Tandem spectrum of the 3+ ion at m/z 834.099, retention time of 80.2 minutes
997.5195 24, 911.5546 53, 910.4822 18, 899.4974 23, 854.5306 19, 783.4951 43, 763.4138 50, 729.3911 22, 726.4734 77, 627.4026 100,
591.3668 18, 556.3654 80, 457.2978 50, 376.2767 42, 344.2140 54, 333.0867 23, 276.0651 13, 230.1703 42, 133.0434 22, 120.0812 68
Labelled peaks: 376.2767 -> y1, 591.3668 -> y3, 763.4138 -> y5, 910.4822 -> y6, 997.5195 -> y7, 344.2140 -> b1, 457.2978 -> b2, 556.3654 -> b3, 627.4026 -> b4, 726.4734 -> b5, 783.4951 -> b6, 854.5306 -> b7, 911.5546 -> b8, 276.0651 -> C[Carbamidomethyl]D internal, 333.0867 -> C[Carbamidomethyl]DG internal, 120.0812 -> Imm-F, 133.0434 -> Imm-C(cam), 230.1703 -> tag ion
Peptide matches:
1) [TMT6plex]-NIVAVGAGFC[Carbamidomethyl]DGLSFGDNTK[TMT6plex], 99%
Monoisotopic mass: 2499.2834 Da
Matched intensity: 95%
Protein's organism: Danio rerio
Stretches of unproven order: F9-L13, G16-D17, N18-T19

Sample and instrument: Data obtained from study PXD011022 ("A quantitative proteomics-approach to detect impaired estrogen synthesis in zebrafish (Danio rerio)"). Biological source: Danio rerio. Sample details: material: testis; time: 21 days exposure. Cleaved with trypsin. The data come from Q Exactive.